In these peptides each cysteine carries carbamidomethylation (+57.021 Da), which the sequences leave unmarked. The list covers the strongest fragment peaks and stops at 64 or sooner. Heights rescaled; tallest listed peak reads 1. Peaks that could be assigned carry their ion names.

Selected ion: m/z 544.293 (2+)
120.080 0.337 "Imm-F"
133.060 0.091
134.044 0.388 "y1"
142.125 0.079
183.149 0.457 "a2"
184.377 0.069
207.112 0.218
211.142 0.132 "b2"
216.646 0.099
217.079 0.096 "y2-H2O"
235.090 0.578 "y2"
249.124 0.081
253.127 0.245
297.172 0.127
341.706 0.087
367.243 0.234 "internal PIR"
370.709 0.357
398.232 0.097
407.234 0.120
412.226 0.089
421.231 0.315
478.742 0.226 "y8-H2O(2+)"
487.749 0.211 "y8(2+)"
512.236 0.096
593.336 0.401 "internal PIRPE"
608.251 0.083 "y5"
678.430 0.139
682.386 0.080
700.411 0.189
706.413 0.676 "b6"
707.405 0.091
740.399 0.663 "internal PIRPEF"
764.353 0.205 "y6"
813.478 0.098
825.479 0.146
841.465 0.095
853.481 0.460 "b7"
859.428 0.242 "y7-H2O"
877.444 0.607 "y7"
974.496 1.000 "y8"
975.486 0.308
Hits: {"LPIRPEFTD": "99%"}
Cleavages seen: 7 of 8; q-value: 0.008; Measured neutral mass: 1086.571 Da

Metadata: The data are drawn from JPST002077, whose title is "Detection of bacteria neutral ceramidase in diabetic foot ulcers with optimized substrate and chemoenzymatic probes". The sample originates from Pseudomonas aeruginosa PAO1. Experimental condition: strain: PAO1. Protein cleavage by trypsin.